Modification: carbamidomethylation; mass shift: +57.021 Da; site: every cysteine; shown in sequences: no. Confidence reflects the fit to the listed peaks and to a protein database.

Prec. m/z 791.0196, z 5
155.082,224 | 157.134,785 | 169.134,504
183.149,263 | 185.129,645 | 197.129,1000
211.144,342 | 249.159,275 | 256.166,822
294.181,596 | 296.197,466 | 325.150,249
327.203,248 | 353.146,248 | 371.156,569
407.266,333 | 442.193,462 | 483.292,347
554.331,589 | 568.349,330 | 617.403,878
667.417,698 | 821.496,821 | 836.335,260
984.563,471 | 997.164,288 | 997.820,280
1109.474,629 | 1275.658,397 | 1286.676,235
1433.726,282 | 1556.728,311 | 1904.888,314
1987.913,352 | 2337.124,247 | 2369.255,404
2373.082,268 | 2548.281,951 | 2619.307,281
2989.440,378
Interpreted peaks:
294.181  y(2)
407.266  y(3)
617.403  y(5)
821.496  y(7)
984.563  y(8)
1286.676  y(11)
1433.726  y(12)
2548.281  y(22)
2619.307  y(23)
2989.440  y(27)
997.164  y(27)³⁺
185.129  b(2)
256.166  b(3)
568.349  b(7)
667.417  b(8)
157.134  a(2)
155.082  int. PG
169.134  int. VP-CO
183.149  int. PI-CO
197.129  int. VP
211.144  int. PI
296.197  int. VPV
327.203  int. AIAA
371.156  int. PGTD
442.193  int. PGTDA
Suggested sequence: AIAIAAGVPVVPGTDAPITSLHEAHEFSNTYGFPIIFK (probable)
Modified residues: none; Molecular formula: C185H280N44O52; Calculated mass: 3950.0618 Da; Error: -0.1 ppm; Explained intensity: 71%; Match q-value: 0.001; Protein match: Pyruvate carboxylase, mitochondrial (PC, P11498); Position in protein: 157-194; Neutral mass: 3950.062 Da

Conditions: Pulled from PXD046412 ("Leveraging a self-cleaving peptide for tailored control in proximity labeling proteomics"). Taxon: Homo sapiens. The study tests a T2A self-cleaving peptide and a non-cleavable mutant as matched controls for TurboID proximity labeling, so that the protein of interest is present in both experimental and control setups. It is applied to find interactors of the glucocorticoid receptor and the SARS-CoV-2 nucleocapsid and NSP7 proteins in doxycycline-inducible human cells. Experimental condition: material: cells; extract: streptavidin pull-down of biotinylated proteins. For digestion, trypsin was used. Instrument used: Q Exactive HF. Fragment m/z values are singly charged equivalents where a charge could be assigned, and as recorded otherwise.